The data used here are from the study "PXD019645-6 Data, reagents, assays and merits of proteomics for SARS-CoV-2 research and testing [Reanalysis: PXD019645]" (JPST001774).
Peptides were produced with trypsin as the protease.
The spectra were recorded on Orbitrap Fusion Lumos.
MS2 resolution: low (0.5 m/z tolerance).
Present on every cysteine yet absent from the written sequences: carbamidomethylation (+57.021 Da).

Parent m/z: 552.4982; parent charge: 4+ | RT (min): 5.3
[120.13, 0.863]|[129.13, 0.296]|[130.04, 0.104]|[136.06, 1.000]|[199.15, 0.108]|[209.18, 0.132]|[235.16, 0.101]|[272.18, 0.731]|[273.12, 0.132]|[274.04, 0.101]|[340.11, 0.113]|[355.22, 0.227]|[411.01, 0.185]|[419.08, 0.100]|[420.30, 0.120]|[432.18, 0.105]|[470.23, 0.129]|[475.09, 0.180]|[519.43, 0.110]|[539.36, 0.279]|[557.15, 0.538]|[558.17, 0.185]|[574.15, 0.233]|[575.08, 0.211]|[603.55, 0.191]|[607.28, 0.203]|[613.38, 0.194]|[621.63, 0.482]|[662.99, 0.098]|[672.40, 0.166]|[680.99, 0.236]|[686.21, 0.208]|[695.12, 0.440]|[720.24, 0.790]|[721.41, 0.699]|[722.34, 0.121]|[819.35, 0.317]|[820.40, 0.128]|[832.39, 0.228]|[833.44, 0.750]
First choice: KGDCDKTYGSEFVYSDHAK - probable, 90%
PTMs: only the fixed ones
Elemental formula: C95H139N25O34S
Monoisotopic mass: 2205.9637 Da
Bonds covered: 6 of 18
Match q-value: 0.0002
Fragment annotation: y3 = 355.22 | y4 = 470.23 | y5 = 557.15 | y6 = 720.24 | y7 = 819.35 | b11++ = 621.63 | b12++ = 695.12 | y1-H2O = 129.13 | F immonium = 120.13 | Y immonium = 136.06 | y7 13C = 820.40